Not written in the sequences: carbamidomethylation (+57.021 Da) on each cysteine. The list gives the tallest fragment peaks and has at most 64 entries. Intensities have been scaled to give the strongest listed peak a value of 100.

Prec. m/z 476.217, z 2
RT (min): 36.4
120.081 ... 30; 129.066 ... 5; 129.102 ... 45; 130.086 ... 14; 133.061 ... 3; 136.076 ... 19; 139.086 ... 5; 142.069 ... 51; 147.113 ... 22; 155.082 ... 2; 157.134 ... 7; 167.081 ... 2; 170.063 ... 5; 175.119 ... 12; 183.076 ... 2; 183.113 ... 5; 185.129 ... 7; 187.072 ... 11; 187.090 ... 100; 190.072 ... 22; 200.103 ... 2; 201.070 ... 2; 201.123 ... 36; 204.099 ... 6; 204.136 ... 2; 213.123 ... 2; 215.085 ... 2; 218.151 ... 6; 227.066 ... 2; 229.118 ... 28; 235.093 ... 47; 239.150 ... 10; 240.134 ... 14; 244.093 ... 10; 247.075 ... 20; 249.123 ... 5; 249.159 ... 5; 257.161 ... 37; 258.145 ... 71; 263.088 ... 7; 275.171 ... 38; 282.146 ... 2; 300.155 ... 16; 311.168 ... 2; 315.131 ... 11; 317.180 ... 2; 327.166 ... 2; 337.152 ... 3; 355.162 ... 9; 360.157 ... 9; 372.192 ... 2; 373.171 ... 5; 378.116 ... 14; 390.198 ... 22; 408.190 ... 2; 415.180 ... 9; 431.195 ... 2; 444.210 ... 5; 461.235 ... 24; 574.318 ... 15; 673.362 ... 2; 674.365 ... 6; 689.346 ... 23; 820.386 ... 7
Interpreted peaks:
y1 147.11
y2 275.17
y3 390.20
y4 461.24
y5 574.32
y6 689.35
y7 820.39
b2 263.09
b3 378.12
y1-H2O 129.10
y1-NH3 130.09
y2-H2O 257.16
y2-NH3 258.15
y3-H2O 372.19
y3-NH3 373.17
y4-NH3 444.21
a2 235.09
internal-DIA 300.16
internal-ADQ 315.13
internal-MDI 360.16
internal-DIAD 415.18
internal-MDIA 431.20
Peptide matches:
* MMDIADQK (99%)
Explained intensity: 49%
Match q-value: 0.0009
Source protein: Ribosomal subunit interface protein, putative (TDE_1296, Q73N60)
Observed mass: 950.419 Da

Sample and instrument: The specimen is from Treponema denticola ATCC 35405. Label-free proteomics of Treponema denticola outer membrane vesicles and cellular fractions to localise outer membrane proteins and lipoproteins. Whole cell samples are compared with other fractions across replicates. Experimental condition: strain: ATCC 35405. Proteins were cut into peptides with trypsin. The mass spectrometer used for acquisition was Q Exactive.